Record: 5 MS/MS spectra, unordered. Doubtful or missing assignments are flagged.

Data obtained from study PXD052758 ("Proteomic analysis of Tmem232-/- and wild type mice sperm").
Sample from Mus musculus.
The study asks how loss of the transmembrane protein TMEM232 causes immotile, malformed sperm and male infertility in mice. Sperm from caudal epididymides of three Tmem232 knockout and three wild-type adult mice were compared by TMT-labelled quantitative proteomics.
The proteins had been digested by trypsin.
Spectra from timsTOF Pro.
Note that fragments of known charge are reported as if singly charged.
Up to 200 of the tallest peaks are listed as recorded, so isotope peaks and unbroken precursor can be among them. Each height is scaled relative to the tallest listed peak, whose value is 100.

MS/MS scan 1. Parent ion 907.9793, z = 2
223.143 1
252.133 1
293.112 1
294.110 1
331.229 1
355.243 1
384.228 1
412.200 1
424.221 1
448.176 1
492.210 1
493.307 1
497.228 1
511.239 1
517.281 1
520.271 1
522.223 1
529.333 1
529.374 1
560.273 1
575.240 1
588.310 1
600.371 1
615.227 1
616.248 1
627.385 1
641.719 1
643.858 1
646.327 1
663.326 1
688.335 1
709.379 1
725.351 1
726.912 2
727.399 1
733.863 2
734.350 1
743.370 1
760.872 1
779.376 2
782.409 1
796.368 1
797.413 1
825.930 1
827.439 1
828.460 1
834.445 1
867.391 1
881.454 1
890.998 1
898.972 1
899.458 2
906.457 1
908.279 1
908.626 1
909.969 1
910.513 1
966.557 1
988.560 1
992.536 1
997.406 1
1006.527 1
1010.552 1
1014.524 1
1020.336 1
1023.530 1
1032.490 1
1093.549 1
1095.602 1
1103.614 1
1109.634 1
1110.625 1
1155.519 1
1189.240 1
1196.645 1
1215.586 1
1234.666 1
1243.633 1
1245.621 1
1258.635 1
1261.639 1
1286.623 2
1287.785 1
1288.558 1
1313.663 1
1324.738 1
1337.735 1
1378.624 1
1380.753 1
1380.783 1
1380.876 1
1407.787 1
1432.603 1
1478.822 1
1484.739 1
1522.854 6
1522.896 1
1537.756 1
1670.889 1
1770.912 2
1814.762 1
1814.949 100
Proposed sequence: no peptide assigned
Observed mass: 1813.944 Da

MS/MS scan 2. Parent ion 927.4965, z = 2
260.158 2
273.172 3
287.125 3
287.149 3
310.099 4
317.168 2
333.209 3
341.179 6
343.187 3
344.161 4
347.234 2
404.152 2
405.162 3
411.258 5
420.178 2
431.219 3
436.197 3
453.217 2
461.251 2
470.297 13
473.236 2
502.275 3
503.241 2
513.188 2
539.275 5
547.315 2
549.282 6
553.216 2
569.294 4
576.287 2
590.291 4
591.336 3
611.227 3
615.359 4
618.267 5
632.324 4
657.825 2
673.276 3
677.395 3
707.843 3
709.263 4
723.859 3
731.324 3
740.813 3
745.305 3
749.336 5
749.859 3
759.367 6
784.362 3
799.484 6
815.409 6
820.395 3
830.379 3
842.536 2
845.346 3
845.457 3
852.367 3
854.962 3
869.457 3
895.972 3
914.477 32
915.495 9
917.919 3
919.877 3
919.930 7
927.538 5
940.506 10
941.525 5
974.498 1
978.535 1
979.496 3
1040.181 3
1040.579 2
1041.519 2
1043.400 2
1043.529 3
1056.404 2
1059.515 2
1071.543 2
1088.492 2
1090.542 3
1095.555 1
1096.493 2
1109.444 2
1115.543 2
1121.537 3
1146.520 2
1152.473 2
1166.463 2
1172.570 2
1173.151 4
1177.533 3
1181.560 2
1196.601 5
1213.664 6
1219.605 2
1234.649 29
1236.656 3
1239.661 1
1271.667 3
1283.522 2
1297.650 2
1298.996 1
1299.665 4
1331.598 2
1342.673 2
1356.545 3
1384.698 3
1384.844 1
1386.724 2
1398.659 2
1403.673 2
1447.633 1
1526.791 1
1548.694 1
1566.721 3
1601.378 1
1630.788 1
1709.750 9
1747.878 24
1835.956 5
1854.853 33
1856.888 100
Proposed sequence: RFQSVPAQPGQTSPLLQ, probability 55%
Observed mass: 1852.978 Da
Matched peaks:
ion	m/z
y2	260.158
y4	470.297
y9	940.506
y12	1236.656
b8	914.477
b11	1196.601
b12	1297.650
b13	1384.698
y12-NH3	1219.605
b2-NH3	287.149
b11-NH3 2+	590.291
b16-H2O 2+	845.457

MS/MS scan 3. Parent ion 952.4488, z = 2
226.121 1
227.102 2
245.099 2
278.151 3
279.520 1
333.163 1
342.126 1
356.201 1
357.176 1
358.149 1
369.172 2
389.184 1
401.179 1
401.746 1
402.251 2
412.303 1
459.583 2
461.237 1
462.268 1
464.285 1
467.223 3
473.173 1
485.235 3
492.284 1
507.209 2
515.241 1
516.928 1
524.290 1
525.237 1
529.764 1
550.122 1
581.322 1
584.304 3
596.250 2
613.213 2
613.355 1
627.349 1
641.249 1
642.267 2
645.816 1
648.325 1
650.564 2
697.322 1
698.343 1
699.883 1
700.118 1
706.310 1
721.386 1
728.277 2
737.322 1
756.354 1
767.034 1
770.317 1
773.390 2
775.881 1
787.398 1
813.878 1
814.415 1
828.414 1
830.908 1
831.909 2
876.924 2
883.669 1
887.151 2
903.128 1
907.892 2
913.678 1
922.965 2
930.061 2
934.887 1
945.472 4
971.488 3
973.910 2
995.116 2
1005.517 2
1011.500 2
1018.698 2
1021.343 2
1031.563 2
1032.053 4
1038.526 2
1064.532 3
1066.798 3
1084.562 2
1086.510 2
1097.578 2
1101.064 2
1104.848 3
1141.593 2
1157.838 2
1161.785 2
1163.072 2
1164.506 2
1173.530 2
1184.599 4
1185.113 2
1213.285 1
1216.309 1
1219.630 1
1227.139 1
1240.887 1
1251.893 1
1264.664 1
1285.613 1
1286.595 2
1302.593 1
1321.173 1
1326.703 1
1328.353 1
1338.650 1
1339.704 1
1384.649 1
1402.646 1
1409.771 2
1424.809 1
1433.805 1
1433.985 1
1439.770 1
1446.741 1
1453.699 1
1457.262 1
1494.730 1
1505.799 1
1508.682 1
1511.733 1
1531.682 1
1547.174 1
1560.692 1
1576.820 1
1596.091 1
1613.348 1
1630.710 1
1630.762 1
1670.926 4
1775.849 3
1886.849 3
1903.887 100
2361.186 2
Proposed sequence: ENLQVFGFQLSPEDMK with a sodium ion in place of a proton (+21.982 Da); the site is not settled, probability 40%
Observed mass: 1902.883 Da
Matched peaks:
ion	m/z
y2	278.151
y5	641.249
y6	728.277
y10	1173.530
y14 2+	830.908
b3	357.176
b4	485.235
b5	584.304
b13	1511.733
y11-H2O	1302.593
y12-NH3	1402.646
b4-H2O	467.223
prec	1903.887

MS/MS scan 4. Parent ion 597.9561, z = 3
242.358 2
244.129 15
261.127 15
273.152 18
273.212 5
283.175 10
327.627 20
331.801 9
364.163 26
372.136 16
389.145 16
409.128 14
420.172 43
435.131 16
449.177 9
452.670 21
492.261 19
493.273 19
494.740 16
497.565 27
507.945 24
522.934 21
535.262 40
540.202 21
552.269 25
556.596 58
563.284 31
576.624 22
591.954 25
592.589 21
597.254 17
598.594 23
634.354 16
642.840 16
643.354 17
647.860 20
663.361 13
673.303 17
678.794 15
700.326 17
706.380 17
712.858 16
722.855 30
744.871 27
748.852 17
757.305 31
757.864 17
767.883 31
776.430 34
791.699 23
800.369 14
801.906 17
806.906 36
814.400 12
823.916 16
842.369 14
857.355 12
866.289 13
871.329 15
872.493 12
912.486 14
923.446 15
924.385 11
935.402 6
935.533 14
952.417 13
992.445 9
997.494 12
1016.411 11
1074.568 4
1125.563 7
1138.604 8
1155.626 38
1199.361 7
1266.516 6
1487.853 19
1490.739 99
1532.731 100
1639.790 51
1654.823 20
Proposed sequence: M[+15.9949]LSC[+57.0215]EHELLKK[+43.0058]GC[+57.0215]K, probability 60%; alternatively M[+15.9949]LSC[+57.0215]EHELLK[+43.0058]KGC[+57.0215]K, probability 30%
The peaks do not settle the modification site.
Taxon: Mus musculus | Observed mass: 1790.846 Da
Matched peaks (top candidate):
ion	m/z
y3	364.163
y4	535.262
y5	663.361
y6	776.430
y9	1155.626
y10 2+	642.840
y11 2+	722.855
b2	261.127
b8	1016.411
y7-NH3	872.493
y9-NH3	1138.604
y12-NH3 2+	757.864
y13-NH3 2+	814.400
b8-CH4SO	952.417
prec-CH4SO 3+	576.624
prec-H2O 3+	591.954

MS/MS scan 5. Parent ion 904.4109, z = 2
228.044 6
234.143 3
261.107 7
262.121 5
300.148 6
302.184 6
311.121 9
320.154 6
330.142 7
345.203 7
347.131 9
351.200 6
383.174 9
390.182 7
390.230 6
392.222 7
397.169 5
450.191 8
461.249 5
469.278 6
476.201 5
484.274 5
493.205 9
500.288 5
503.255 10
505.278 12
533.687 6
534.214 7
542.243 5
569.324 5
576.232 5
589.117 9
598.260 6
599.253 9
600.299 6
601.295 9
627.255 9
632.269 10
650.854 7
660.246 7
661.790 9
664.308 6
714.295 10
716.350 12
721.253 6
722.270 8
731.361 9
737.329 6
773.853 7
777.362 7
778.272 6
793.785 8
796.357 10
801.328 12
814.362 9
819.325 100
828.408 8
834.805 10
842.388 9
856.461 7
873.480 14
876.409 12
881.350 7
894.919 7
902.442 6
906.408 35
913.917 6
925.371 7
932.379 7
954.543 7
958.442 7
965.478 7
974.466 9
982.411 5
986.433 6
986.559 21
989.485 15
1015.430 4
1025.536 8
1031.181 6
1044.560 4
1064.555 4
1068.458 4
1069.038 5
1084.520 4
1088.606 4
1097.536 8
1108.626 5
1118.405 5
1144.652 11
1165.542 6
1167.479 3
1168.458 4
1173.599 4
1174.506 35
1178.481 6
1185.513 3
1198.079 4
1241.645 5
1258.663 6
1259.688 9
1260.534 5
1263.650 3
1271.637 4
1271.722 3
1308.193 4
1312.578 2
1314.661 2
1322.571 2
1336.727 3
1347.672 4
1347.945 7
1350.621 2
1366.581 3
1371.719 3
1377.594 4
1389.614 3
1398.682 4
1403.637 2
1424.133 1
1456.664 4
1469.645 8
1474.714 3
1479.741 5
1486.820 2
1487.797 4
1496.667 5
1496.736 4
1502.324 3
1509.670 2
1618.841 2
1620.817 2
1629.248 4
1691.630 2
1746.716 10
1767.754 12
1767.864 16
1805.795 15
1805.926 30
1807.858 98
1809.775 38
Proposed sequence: FNQMLNQIPNDYHSS, probability 99%
PTMs: none | Molecular formula: C78H114N22O26S | Calculated monoisotopic mass: 1806.7995 Da | Precursor mass error: +4.3 ppm | Matched intensity: 19% | Bond coverage: 8 of 14 | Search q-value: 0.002 | Taxon: Mus musculus | Observed mass: 1806.807 Da
Matched peaks:
ion	m/z
y3	330.142
y4	493.205
y6	722.270
y7	819.325
y10	1174.506
y13 2+	773.853
b2	262.121
b3	390.182
b7	876.409
b8	989.485
y7-H2O	801.328
int(LNQI)	469.278
int(PNDYH)	627.255